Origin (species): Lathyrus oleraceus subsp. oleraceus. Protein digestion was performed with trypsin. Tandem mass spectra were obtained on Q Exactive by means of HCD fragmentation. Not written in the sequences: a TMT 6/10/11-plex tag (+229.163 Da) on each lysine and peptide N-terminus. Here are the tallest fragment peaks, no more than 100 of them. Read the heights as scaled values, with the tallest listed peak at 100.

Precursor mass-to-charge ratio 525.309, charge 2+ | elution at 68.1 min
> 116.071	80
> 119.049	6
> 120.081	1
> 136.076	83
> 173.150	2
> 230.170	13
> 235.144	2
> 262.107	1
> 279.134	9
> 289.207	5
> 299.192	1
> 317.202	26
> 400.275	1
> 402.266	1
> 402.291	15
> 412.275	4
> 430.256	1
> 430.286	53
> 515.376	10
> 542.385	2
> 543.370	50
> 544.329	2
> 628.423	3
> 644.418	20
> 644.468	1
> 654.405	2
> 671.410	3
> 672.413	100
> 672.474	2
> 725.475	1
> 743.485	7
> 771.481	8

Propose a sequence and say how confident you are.
SLIEVYP - 99%

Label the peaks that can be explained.
116.071: y1 | 136.076: imm. Y | 230.170: whole tag | 279.134: y2 | 289.207: a1 | 317.202: b1 | 402.291: a2 | 412.275: b2-H2O | 430.286: b2 | 515.376: a3 | 543.370: b3 | 644.418: a4 | 654.405: b4-H2O | 672.413: b4 | 743.485: a5 | 771.481: b5